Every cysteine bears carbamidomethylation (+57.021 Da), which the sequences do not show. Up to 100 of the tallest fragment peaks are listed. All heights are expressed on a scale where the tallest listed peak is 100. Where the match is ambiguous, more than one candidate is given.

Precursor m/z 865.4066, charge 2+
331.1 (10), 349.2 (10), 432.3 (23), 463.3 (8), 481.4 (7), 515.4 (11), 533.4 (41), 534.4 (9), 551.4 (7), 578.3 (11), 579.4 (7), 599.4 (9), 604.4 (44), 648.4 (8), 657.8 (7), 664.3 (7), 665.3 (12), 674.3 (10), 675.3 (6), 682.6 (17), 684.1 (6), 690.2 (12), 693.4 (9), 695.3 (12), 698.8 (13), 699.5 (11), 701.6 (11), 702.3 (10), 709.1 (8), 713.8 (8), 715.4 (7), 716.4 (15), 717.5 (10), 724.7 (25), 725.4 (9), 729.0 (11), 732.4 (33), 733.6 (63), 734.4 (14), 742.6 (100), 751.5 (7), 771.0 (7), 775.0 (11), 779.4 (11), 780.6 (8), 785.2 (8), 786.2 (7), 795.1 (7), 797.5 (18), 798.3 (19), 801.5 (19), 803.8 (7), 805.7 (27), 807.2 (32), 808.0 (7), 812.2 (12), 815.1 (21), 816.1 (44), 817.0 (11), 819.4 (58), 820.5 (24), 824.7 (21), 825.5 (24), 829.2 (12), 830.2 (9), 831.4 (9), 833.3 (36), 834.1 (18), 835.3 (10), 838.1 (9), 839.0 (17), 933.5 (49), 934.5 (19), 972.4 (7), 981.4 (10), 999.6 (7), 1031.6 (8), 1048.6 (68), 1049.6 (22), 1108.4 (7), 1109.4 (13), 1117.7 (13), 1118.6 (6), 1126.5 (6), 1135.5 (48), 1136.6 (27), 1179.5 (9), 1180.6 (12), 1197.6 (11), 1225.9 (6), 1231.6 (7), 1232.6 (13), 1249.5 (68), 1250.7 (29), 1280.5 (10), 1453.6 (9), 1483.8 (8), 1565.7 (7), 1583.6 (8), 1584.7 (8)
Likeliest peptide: VFSM(+15.99)NSDNSQATTAIK - secure
Modifications: oxidation on M4 | Elemental formula: C71H116N20O28S | Theoretical neutral mass: 1728.7989 Da | Error: -0.1 ppm | Source protein: Eukaryotic translation initiation factor 3 subunit (TCDM_06133, V5BLM5) | Residues: 510-525 | Organism: Trypanosoma cruzi | Order not fixed by the main ion series: A14-I15
Fragment ions: y3 at 331.1, y4 at 432.3, y5 at 533.4, y6 at 604.4, y7 at 732.4, y8 at 819.4, y9 at 933.5, y10 at 1048.6, y11 at 1135.5, y12 at 1249.5, y13++ at 698.8, y14 at 1483.8, y14++ at 742.6, y15++ at 816.1, b7 at 797.5, b10 at 1126.5, b11 at 1197.6, b15 at 1583.6, y7-NH3 at 715.4, y8-H2O at 801.5, y12-H2O at 1231.6, y12-NH3 at 1232.6, b4-H2O at 463.3, b5-NH3 at 578.3, b6-H2O at 664.3, b6-NH3 at 665.3, b7-H2O at 779.4, b9-NH3 at 981.4, b10-H2O at 1108.4, b10-NH3 at 1109.4, b11-H2O at 1179.5, b12-H2O at 1280.5, b14-NH3 at 1453.6, b15-H2O at 1565.7, y5 isotope at 534.4, y8 isotope at 820.5, y9 isotope at 934.5, y10 isotope at 1049.6, y11 isotope at 1136.6, y12 isotope at 1250.7, b15 isotope at 1584.7

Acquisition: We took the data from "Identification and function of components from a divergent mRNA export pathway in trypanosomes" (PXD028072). The sample was taken from Trypanosoma cruzi Dm28c. Recorded for this sample: strain: Dm28c; genotype: wild type. enzyme=trypsin. MS instrument: LTQ Orbitrap XL ETD. Fragment tolerance: 0.5 m/z.